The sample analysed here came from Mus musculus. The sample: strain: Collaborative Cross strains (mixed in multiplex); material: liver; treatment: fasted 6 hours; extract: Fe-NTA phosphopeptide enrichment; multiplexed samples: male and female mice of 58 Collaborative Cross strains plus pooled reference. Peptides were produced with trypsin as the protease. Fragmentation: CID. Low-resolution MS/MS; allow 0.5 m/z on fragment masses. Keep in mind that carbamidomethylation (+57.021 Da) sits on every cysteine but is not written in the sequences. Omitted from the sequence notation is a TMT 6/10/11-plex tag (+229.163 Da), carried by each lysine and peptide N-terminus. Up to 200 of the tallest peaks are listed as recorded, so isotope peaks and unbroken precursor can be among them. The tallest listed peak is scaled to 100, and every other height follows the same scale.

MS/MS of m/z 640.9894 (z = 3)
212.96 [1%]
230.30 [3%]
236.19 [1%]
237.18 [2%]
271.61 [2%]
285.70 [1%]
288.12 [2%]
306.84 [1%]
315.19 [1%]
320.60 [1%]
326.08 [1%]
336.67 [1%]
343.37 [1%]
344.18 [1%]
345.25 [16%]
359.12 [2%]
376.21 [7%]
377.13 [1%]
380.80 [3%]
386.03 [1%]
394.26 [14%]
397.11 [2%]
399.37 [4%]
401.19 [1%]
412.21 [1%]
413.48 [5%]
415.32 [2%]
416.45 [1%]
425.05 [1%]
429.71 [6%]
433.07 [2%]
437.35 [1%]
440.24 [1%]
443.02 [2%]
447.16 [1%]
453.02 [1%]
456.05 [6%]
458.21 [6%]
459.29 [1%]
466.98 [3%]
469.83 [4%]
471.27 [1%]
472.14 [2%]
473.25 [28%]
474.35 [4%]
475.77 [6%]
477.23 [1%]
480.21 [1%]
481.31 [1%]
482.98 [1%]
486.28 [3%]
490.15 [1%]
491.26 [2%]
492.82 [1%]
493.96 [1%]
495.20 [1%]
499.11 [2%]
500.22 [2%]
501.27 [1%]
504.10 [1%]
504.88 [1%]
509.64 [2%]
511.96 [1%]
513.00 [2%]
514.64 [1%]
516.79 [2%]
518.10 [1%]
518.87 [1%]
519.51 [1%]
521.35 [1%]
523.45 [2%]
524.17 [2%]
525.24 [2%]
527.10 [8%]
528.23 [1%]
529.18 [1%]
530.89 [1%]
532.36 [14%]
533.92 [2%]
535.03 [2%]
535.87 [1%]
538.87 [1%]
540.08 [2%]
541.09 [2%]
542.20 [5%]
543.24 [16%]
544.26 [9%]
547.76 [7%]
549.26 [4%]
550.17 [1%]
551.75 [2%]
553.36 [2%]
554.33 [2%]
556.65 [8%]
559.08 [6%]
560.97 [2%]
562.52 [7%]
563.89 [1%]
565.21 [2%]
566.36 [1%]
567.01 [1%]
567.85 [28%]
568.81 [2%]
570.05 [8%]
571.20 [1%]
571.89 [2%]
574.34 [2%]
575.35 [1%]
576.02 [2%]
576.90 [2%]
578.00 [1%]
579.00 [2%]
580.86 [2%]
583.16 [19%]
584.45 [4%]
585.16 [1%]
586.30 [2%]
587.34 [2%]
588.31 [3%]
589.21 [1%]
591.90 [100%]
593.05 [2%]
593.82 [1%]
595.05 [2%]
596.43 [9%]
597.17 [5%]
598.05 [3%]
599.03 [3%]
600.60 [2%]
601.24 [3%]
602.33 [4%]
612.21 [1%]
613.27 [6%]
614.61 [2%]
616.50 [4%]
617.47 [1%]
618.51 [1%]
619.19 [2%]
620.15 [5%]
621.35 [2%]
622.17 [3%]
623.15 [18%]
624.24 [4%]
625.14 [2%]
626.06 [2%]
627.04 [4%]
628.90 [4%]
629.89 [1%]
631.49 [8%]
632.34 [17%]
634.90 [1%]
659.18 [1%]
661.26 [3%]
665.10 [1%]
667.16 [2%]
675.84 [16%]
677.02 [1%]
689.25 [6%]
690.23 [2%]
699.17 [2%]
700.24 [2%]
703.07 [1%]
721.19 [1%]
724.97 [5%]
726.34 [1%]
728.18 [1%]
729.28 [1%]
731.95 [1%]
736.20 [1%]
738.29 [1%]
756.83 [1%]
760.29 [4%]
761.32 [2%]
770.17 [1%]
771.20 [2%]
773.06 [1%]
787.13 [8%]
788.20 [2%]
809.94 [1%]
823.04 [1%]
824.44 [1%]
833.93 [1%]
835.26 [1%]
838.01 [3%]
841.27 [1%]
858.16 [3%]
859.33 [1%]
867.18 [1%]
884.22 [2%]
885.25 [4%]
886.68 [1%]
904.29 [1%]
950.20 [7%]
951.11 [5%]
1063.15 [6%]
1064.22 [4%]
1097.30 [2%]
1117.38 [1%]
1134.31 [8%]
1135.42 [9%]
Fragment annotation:
345.25 y4-98^2
376.21 y1
377.13 y1 M+1
394.26 y4^2
473.25 y2
474.35 y2 M+1
532.36 b7^2
542.20 y3-98
567.85 b8^2
591.90 a3 or y8-18^2
600.60 y8^2
620.15 b3
621.35 b3 M+1
623.15 y3-17
624.24 y3-17 M+1
632.34 b9-18^2
675.84 b10-98^2
689.25 y4-98
690.23 y4-98 M+1
760.29 y5-98
761.32 y5-98 M+1
787.13 y4
788.20 y4 M+1
858.16 y5
859.33 y5 M+1
950.20 b6
1134.31 b8
Rank 1: NFETNDLAFS(+79.97)PK
Est. probability: 0.99
Modified residues: phosphorylation on S10 | Formula: C78[13C]8H132N17[15N]2O28P | Theoretical neutral mass: 1919.9436 Da | Backbone bonds with an ion: 7 of 11 | Protein match: 2-Hydroxyacid oxidase 1 (Hao1, Q9WU19) | Location: 185-196 | Taxon: Mus musculus | Measured neutral mass: 1919.946 Da | Order taken from the database: N1-E3, N5-D6, F9-S10